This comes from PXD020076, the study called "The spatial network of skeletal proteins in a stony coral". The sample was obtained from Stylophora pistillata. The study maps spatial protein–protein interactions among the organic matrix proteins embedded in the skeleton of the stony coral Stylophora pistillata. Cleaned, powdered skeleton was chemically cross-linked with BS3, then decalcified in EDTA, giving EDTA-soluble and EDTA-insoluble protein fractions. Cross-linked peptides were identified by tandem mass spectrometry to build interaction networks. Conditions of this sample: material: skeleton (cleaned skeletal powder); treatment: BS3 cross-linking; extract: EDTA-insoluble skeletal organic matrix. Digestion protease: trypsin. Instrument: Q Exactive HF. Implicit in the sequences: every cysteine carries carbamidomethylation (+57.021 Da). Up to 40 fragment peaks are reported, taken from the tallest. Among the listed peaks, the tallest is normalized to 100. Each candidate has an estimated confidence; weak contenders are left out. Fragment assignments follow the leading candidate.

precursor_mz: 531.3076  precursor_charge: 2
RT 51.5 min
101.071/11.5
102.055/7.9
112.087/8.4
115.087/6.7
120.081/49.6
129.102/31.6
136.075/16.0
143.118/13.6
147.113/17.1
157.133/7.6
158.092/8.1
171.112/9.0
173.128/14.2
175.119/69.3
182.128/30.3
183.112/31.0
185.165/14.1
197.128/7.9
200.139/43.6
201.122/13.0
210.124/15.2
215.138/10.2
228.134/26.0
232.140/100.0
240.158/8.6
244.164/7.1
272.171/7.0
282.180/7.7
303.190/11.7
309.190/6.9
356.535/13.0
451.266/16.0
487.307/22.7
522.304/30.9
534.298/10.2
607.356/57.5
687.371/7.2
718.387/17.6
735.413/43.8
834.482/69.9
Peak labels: 101.071 is a1, 112.087 is R-NH3 immonium, 136.075 is Y immonium, 158.092 is y1-NH3, 175.119 is y1, 200.139 is a2, 210.124 is b2-H2O, 228.134 is b2, 309.190 is b3-H2O, 451.266 is y3, 522.304 is precursor-H2O^2, 607.356 is y5, 718.387 is y6-NH3, 735.413 is y6, 834.482 is y7
Rank 1: QVVQGVLYR - near certain
Formula: C48H80N14O13
Theoretical neutral mass: 1060.6029 Da
Precursor error: -2.1 ppm
Bonds covered: 5 of 8
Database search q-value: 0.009
Species: Stylophora pistillata
Order taken from the database: Q1-V2, G5-V6, L7-Y8